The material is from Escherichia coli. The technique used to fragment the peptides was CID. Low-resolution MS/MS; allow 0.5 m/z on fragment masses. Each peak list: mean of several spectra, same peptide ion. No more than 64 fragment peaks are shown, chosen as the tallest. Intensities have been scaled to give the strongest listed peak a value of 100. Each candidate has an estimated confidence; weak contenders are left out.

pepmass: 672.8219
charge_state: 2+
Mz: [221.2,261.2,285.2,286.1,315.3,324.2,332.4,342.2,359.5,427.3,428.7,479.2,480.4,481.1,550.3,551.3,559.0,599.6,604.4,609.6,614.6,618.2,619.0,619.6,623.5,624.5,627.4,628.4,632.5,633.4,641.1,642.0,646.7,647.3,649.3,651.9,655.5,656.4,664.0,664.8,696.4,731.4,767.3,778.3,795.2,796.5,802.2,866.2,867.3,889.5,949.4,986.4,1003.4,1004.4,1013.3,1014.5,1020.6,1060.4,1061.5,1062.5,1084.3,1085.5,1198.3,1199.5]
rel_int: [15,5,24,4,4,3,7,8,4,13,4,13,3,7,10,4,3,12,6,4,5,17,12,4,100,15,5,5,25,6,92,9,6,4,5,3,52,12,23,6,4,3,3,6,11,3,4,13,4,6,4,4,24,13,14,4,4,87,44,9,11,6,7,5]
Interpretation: M[+15.9949]HGPQEVAFANK - 99%
PTMs: oxidation on M1
Elemental formula: C58H89N17O18S
Share of listed intensity explained: 40%
Protein: Malate synthase G (glcB, P37330)
Residues: 393-404
Order taken from the database: M1-H2, P4-E6
Peak labels:
1060.4  y10
1061.5  y10 isotope
285.2  b2
1003.4  y9
664.0  precursor-18^2
1013.3  b9
1004.4  y9 isotope
866.2  b8
479.2  y4
599.6  b11^2 or y11^2
795.2  b7
1084.3  b10
550.3  y5
1198.3  b11
1085.5  b10 isotope
649.3  y6
1199.5  b11 isotope
261.2  y2
551.3  y5 isotope
867.3  b8 isotope
986.4  y9-17
480.4  y4 isotope
767.3  a7